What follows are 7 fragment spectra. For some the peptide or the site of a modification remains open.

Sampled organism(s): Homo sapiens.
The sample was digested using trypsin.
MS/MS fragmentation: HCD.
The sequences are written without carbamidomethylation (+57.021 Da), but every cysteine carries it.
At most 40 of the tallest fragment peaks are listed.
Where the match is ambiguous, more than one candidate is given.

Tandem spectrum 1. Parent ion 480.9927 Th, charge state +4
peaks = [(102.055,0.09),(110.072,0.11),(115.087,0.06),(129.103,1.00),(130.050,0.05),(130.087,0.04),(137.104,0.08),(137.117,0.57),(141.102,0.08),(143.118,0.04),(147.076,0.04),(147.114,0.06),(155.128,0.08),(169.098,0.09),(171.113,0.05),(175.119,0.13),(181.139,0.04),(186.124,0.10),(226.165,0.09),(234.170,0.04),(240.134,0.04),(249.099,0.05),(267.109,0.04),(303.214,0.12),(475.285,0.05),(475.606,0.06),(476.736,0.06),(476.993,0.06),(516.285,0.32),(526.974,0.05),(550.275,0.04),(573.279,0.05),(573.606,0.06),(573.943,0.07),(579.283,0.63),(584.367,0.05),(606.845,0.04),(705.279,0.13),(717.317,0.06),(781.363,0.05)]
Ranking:
1) GKSSGRSDDNRESLEKR: very likely
Molecular formula: C74H129N29O31; From protein: UMP-CMP kinase (CMPK1, P30085); Position in protein: 135-151; Measured neutral mass: 1919.942 Da
Fragment matches: 102.055 (imm(E)); 169.098 (b2-NH3); 175.119 (y1); 186.124 (b2); 303.214 (y2); 476.736 (prec-NH3⁴⁺); 516.285 (y8²⁺); 550.275 (y14³⁺); 579.283 (y15³⁺)

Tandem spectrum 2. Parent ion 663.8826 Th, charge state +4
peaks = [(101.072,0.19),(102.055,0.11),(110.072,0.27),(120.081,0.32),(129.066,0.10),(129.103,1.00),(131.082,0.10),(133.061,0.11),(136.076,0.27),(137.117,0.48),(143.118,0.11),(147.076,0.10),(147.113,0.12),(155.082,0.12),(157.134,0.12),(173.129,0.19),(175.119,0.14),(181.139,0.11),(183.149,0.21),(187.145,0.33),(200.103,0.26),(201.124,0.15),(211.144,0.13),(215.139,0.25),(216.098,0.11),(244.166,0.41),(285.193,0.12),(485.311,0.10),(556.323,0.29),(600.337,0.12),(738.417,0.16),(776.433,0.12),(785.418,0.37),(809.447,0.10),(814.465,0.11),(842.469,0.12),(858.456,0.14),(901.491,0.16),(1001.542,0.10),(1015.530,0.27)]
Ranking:
1) KVVNPLFEKRPKNFGIGQDIQPK: very likely
Molecular formula: C122H198N34O32; From protein: Large ribosomal subunit protein eL8 (RPL7A, P62424); Position in protein: 26-48; Measured neutral mass: 2651.501 Da
Fragment matches: 101.072 (imm(Q)); 102.055 (imm(E)); 120.081 (imm(F)); 129.103 (y1-H2O); 147.113 (y1); 211.144 (b2-NH3); 244.166 (y2); 485.311 (y4); 600.337 (y5); 785.418 (y7); 1001.542 (y17²⁺)

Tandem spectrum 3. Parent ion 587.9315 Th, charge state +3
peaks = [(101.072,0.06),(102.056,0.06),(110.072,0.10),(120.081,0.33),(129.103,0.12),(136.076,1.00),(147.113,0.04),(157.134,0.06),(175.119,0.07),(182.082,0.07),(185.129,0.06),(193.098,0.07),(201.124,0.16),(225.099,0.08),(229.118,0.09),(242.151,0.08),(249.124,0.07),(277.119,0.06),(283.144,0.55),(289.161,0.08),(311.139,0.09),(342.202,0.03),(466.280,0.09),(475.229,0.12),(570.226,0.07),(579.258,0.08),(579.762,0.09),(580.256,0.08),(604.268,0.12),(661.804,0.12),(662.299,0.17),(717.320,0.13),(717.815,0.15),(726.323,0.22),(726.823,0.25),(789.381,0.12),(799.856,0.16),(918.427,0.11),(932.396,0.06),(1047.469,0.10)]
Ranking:
1) YFQ(deam)FQEEGKEGENR: likely
2) YFQFQ(deam)EEGKEGENR: long shot
Positional isomers that this scan does not fully resolve.
From protein: Actin-related protein 2/3 complex subunit 2 (ARPC2, O15144); Position in protein: 128-141; Measured neutral mass: 1760.773 Da
Fragment matches (best match): 101.072 (imm(Q)); 102.056 (imm(E)); 120.081 (imm(F)); 136.076 (imm(Y)); 175.119 (y1); 249.124 (int. FQ(deam)-CO); 277.119 (int. FQ(deam)); 283.144 (a2); 289.161 (y2); 311.139 (b2); 475.229 (y4); 570.226 (b4-NH3); 579.258 (y10-H2O²⁺); 579.762 (b9²⁺); 604.268 (y5); 661.804 (y11²⁺); 717.320 (y12-H2O²⁺); 717.815 (y12-NH3²⁺); 726.323 (y12²⁺); 726.823 (y12²⁺ M+1); 789.381 (y7); 799.856 (y13²⁺); 918.427 (y8); 1047.469 (y9)

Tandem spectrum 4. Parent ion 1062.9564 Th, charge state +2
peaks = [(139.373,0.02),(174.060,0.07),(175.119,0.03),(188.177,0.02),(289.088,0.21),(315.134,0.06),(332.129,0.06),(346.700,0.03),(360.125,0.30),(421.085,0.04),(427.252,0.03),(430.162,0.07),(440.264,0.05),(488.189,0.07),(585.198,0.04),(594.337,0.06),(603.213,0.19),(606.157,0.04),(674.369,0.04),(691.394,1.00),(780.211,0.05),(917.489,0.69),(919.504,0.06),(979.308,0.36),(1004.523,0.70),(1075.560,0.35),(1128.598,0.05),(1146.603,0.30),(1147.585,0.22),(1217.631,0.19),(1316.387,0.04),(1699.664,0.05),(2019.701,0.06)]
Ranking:
1) (carb)-M(ox)DAQDCQAAASPEPPGPPAR: very likely
Molecular formula: C85H133N27O33S2; From protein: Protein ABHD12B (ABHD12B, Q7Z5M8); Position in protein: 1-20; Measured neutral mass: 2123.898 Da
Fragment matches: 175.119 (y1); 315.134 (int. DAQ); 430.162 (int. DAQD); 440.264 (y4); 594.337 (y6); 674.369 (y7-NH3); 691.394 (y7); 917.489 (y9); 1004.523 (y10); 1075.560 (y11); 1128.598 (y12-H2O); 1146.603 (y12); 1217.631 (y13)

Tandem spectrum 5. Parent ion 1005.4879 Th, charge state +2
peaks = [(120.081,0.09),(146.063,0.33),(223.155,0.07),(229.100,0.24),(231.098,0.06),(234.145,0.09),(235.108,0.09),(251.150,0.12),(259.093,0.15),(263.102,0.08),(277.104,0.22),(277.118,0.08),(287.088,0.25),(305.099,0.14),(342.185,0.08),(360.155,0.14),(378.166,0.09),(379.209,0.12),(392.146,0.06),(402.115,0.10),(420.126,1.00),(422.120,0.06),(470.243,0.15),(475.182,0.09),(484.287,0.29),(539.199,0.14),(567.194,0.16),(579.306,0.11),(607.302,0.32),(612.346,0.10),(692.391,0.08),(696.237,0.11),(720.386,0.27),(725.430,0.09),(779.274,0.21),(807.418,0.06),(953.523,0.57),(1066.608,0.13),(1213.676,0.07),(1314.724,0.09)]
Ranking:
1) (ac)-MMDFETFLPMLQHISK: near certain
Molecular formula: C91H140N20O25S3; From protein: Myosin light chain 3 (MYL3, P08590); Position in protein: 108-123; Measured neutral mass: 2008.961 Da
Fragment matches: 120.081 (imm(F)); 146.063 (a1); 223.155 (int. HI-CO); 229.100 (int. PM); 231.098 (int. ET); 234.145 (y2); 235.108 (int. DF-CO); 251.150 (int. HI); 263.102 (int. DF); 277.104 (a2); 277.118 (int. FE); 287.088 (b2-H2O); 305.099 (b2); 342.185 (int. LPM); 360.155 (int. FET-H2O); 378.166 (int. FET); 379.209 (int. LQH); 392.146 (int. DFE); 402.115 (b3-H2O); 420.126 (b3); 470.243 (int. PMLQ); 484.287 (y4); 539.199 (a4); 567.194 (b4); 607.302 (int. PMLQH); 612.346 (y5); 696.237 (b5); 720.386 (int. PMLQHI); 725.430 (y6); 779.274 (b6-H2O); 953.523 (y8); 1066.608 (y9); 1213.676 (y10); 1314.724 (y11)

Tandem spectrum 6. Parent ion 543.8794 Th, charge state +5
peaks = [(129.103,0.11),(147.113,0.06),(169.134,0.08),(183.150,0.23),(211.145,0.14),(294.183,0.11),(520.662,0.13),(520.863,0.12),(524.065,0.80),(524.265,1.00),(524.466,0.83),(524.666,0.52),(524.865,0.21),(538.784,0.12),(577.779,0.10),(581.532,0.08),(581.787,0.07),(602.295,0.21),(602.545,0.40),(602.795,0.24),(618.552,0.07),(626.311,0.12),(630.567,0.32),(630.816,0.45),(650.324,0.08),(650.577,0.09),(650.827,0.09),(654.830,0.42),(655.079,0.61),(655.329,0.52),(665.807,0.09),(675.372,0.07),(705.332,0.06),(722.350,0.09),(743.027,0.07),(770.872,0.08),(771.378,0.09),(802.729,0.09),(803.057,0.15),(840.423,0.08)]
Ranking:
1) VPLVSTREEDRNQDGKTDMLHFK: very likely
Molecular formula: C115H187N35O39S; From protein: Transmembrane protein 231 (TMEM231, Q9H6L2); Position in protein: 99-121; Measured neutral mass: 2714.361 Da
Fragment matches: 129.103 (y1-H2O); 147.113 (y1); 169.134 (a2); 294.183 (y2); 524.065 (y22⁵⁺); 524.265 (y22⁵⁺ M+1); 524.466 (y22⁵⁺ M+2); 524.666 (y22⁵⁺ M+3); 538.784 (y9²⁺); 675.372 (y5); 802.729 (y20³⁺); 803.057 (y20³⁺ M+1); 840.423 (y21³⁺)

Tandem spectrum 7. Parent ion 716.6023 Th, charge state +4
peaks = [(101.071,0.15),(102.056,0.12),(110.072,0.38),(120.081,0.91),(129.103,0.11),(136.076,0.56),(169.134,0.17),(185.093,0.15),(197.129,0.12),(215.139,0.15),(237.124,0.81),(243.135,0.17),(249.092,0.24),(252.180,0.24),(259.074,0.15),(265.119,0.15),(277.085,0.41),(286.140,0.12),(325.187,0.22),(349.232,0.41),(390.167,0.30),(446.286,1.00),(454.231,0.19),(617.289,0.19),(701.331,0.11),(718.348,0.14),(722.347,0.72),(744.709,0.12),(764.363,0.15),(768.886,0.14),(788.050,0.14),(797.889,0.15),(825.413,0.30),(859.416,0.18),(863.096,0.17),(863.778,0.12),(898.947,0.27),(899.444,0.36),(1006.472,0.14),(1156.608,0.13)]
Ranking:
1) M(ox)EIIELANHPYFVGVQFHPEFSSR: very likely
Molecular formula: C132H191N33O37S; From protein: CTP synthase 2 (CTPS2, Q9NRF8); Position in protein: 509-532; Measured neutral mass: 2862.380 Da
Fragment matches: 101.071 (imm(Q)); 102.056 (imm(E)); 110.072 (imm(H)); 120.081 (imm(F)); 136.076 (imm(Y)); 215.139 (int. EI-CO); 243.135 (int. EI); 249.092 (a2); 259.074 (b2-H2O); 277.085 (b2); 390.167 (b3); 722.347 (y6); 744.709 (y19³⁺); 768.886 (y13²⁺); 825.413 (y21³⁺); 859.416 (y7); 863.096 (y22³⁺); 898.947 (y15²⁺); 899.444 (y15²⁺ M+1); 1006.472 (y8)